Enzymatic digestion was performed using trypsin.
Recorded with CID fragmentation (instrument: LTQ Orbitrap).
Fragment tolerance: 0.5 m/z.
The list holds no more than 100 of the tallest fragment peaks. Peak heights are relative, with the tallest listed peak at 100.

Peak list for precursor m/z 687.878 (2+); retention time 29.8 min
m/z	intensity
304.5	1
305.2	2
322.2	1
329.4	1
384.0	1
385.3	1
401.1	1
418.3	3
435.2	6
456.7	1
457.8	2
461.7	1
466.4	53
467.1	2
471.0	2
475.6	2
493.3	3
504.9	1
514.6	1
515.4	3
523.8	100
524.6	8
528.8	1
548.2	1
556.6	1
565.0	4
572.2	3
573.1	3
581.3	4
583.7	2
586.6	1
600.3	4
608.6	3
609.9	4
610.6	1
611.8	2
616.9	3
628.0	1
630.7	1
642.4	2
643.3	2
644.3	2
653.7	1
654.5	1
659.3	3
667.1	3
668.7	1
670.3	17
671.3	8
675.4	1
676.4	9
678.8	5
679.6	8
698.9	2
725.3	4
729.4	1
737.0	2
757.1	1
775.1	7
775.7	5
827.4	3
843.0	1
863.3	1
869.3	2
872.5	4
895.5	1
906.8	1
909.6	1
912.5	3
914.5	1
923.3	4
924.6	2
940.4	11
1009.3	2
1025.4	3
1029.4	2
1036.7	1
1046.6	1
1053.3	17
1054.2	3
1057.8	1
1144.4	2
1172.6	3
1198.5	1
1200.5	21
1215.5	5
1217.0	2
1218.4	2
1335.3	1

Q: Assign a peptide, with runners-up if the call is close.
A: AAADDRVQIIFR [99%]

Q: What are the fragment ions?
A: 435.2 = y3; 676.4 = y5; 466.4 = y7++; 523.8 = y8++; 581.3 = y9++; 616.9 = y10++; 600.3 = b6; 827.4 = b8; 940.4 = b9; 1053.3 = b10; 1200.5 = b11; 418.3 = y3-NH3; 659.3 = y5-NH3; 1215.5 = y10-NH3; 923.3 = b9-NH3; 912.5 = a9; 1025.4 = a10; 1172.6 = a11; 678.8 = precursor-H2O++; 1054.2 = b10 isotope

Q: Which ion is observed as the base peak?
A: Ion: y8++. m/z: 523.8. Corresponds to the last 8 residues (DRVQIIFR), charge 2+.

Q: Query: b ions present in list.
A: b6, b8, b9, b10 and b11.